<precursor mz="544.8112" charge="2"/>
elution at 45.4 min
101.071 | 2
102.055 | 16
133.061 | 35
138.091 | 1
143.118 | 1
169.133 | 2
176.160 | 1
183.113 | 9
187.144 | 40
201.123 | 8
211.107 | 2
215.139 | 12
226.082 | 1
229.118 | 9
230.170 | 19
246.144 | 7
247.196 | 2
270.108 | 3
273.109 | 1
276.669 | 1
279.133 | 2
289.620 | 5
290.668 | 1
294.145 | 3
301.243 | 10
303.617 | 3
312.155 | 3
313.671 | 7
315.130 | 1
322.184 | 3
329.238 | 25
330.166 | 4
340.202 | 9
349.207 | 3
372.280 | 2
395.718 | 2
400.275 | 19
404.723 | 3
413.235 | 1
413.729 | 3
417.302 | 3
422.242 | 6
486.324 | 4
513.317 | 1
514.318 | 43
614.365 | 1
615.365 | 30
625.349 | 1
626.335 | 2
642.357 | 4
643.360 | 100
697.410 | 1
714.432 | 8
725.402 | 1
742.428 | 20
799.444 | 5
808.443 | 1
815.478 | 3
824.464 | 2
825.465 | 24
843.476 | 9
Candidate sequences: {"[TMT6plex]-VANEVTLN": 0.99}
Modified residues: a TMT 6/10/11-plex tag on the N-terminus | Formula: C44[13C]4H82N11[15N]O16 | Monoisotopic mass: 1087.6076 Da | Precursor error: +0.2 ppm | Matched intensity: 84% | Cleavages seen: 7 of 7 | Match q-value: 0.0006 | Source protein: Lumican (LUM, P51884) | Organism: Homo sapiens | Residues whose order the peaks leave open: none
Peak identities: [(133.061, "y1"), (246.144, "y2"), (329.238, "b1"), (400.275, "b2"), (514.318, "b3"), (643.360, "b4"), (742.428, "b5"), (843.476, "b6"), (229.118, "y2-NH3"), (330.166, "y3-NH3"), (625.349, "b4-H2O"), (626.335, "b4-NH3"), (725.402, "b5-NH3"), (825.465, "b6-H2O"), (301.243, "a1"), (372.280, "a2"), (486.324, "a3"), (615.365, "a4"), (714.432, "a5"), (815.478, "a6"), (183.113, "internal-VT-H2O"), (187.144, "internal-TL-CO"), (201.123, "internal-VT"), (215.139, "internal-TL"), (315.130, "internal-ANE"), (102.055, "imm. E"), (230.170, "cleaved tag")]

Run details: Sample origin: Homo sapiens. Cross-sectional case-control study comparing the corneal stroma proteome of eyes with low versus high myopia, using lenticules removed during small incision lenticule extraction surgery. Nine eyes per group were pooled into three mixtures per group, labelled with TMT and analysed together in one multiplex split into fractions; key proteins were validated by PRM. Recorded for this sample: run type: fraction series; material: corneal stroma tissue (surgical lenticule); clinical group: myopia; tmt channels: low myopia (3 pools) and high myopia (3 pools); fraction: fraction 2. The digesting enzyme was trypsin. Fragmentation by HCD; spectra measured on Q Exactive.